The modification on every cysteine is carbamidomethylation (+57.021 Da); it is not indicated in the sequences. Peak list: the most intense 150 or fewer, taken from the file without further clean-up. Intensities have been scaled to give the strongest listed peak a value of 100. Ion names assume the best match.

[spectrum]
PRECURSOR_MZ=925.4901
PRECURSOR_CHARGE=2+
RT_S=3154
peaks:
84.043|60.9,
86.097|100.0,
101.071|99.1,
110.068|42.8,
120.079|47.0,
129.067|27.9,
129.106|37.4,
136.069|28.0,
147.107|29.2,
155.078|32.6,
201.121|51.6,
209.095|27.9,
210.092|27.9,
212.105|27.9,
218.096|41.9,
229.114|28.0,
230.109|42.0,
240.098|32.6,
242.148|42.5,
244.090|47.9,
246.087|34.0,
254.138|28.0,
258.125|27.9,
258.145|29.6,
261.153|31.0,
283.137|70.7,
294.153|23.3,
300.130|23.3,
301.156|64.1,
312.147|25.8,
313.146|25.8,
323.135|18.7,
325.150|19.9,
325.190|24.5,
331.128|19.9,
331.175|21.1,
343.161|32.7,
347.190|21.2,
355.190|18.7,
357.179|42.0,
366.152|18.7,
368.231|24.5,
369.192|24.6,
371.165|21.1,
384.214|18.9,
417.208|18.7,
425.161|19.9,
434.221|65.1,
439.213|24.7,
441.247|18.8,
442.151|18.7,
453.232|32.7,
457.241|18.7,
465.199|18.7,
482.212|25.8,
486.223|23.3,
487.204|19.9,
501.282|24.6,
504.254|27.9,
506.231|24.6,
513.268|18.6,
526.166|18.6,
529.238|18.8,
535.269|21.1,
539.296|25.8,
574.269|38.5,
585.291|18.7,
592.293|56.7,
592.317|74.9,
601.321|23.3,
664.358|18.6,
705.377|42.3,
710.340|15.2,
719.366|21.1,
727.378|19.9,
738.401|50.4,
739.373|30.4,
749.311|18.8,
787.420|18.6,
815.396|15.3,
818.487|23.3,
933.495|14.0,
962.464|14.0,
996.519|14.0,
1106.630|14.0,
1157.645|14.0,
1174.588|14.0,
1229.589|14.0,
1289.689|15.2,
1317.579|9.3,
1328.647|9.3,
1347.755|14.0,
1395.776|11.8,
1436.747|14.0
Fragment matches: y3 347.190 | y4 434.221 | y5 535.269 | y6 592.293 | y7 705.377 | y9 933.495 | y13 1436.747 | b3 301.156 | y2-H2O 258.145 | y13-NH3++ 710.340 | b2-H2O 155.078 | b3-H2O 283.137 | int DQL 357.179 | immonium E-H2O 84.043 | immonium L/I 86.097 | immonium Q 101.071 | immonium F 120.079
Peptide candidates:
#1 ATQIFDQLDLIGTSAEK, probability 99%
Mods: none
Share of listed intensity explained: 29%
Bonds covered: 8 of 16
Neutral mass: 1848.966 Da
Order not shown by the fragments: A1-Q3, F5-L8, D9-L10, A15-K17

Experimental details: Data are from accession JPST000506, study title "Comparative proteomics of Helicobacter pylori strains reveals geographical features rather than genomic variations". Sample conditions: organism: Helicobacter pylori. The sample was digested using trypsin.